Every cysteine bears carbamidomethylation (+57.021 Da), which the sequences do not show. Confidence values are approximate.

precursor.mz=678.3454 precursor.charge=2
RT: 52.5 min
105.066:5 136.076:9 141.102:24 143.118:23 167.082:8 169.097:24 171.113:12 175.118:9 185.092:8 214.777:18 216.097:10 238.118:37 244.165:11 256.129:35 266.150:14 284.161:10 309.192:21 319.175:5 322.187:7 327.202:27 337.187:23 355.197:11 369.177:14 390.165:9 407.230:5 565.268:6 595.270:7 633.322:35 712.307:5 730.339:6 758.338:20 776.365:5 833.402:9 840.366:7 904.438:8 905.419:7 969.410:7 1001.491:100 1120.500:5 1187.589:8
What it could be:
* APSVPAAEPEYPK: high, 99%
Formula: C62H94N14O20
Matched intensity: 71%
Bonds covered: 8 of 12
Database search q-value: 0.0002
From protein: Adenylate kinase 2, mitochondrial (AK2, P54819)
Residues: 2-14
Species: Homo sapiens
Order not fixed by the main ion series: A1-P2, A7-E8, P9-E10, P12-K13
Fragment assignments: 136.076 imm. Y; 141.102 a2; 167.082 int PS-H2O; 169.097 b2; 185.092 int PS; 238.118 b3-H2O; 244.165 y2; 256.129 b3; 266.150 int PSV-H2O; 284.161 int PSV; 327.202 a4; 337.187 b4-H2O; 355.197 b4; 369.177 int PAAE; 390.165 int PEY; 407.230 y3; 595.270 int PAAEPE; 633.322 y5; 833.402 y7; 904.438 y8; 1001.491 y9; 1187.589 y11

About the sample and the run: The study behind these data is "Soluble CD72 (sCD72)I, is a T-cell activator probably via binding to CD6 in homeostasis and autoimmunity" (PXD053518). Sampled organism(s): Homo sapiens. Experimental condition: material: activated CD4+ T cells; clinical group: healthy; extract: anti-V5 immunoprecipitation, in-gel tryptic digest. Protein digestion was performed with trypsin. How were the spectra acquired? On Q Exactive HF, using HCD.